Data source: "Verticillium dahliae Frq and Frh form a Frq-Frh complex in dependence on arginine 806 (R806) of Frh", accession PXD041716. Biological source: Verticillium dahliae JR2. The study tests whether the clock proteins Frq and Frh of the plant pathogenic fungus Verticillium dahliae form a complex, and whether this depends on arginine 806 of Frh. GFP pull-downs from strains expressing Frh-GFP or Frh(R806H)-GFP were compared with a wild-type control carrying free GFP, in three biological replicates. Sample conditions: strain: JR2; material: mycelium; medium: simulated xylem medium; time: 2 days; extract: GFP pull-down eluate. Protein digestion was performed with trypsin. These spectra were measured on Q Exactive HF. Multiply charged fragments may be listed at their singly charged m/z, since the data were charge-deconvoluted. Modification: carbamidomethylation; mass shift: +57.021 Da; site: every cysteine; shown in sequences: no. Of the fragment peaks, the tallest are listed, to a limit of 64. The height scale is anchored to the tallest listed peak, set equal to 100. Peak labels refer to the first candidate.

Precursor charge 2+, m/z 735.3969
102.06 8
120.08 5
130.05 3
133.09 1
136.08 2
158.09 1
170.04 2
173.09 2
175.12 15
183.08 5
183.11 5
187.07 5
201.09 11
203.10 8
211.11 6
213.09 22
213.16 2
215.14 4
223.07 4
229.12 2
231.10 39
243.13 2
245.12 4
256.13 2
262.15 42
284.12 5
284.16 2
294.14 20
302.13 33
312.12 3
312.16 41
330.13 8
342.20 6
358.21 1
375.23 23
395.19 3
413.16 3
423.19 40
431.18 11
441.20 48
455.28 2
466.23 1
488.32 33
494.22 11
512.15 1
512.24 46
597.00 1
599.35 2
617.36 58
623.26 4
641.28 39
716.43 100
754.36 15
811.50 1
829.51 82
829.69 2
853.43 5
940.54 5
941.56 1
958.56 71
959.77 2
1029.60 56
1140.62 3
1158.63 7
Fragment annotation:
- y1 +R, 175.12
- y2 +S, 262.15
- y3 +I, 375.23
- y4 +L, 488.32
- y5 +E, 617.36
- y6 +V, 716.43
- y7 +I, 829.51
- y8 +E, 958.56
- y9 +A, 1029.60
- y10 +E, 1158.63
- b2 +(-17.03)-QV, 211.11
- b3 +T, 312.16
- b4 +E, 441.20
- b5 +A, 512.24
- b6 +E, 641.28
- b7 +I, 754.36
- b8 +V, 853.43
- y1-NH3, 158.09
- y2-NH3, 245.12
- y3-NH3, 358.21
- y5-H2O, 599.35
- y7-H2O, 811.50
- y8-H2O, 940.54
- y10-H2O, 1140.62
- b3-H2O, 294.14
- b4-H2O, 423.19
- b5-H2O, 494.22
- b6-H2O, 623.26
- a2, 183.11
- a3, 284.16
- internal EA-CO, 173.09
- internal EA-H2O, 183.08
- internal EA, 201.09
- internal TE-CO, 203.10
- internal TE-H2O, 213.09
- internal IV, 213.16
- internal EI-CO, 215.14
- internal VE, 229.12
- internal TE, 231.10
- internal EI, 243.13
- internal TEA-H2O, 284.12
- internal TEA, 302.13
- internal EAE-H2O, 312.12
- internal EAE, 330.13
- internal EIV, 342.20
- internal TEAE, 431.18
- internal IVEL, 455.28
- imm(E), 102.06
Best match: (-17.03)-QVTEAEIVELISR
How sure: 99%
PTMs: cyclisation to pyroglutamate on the N-terminus
Precursor error: +1.3 ppm
Explained intensity: 96%
Cleavages seen: 11 of 12
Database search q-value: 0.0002
Protein: Altered inheritance of mitochondria protein 41 (AIM41, A0AA45AS33)
Position in protein: 138-150
Taxon: Verticillium dahliae
Neutral mass: 1468.779 Da
Residues whose order the peaks leave open: Q1-V2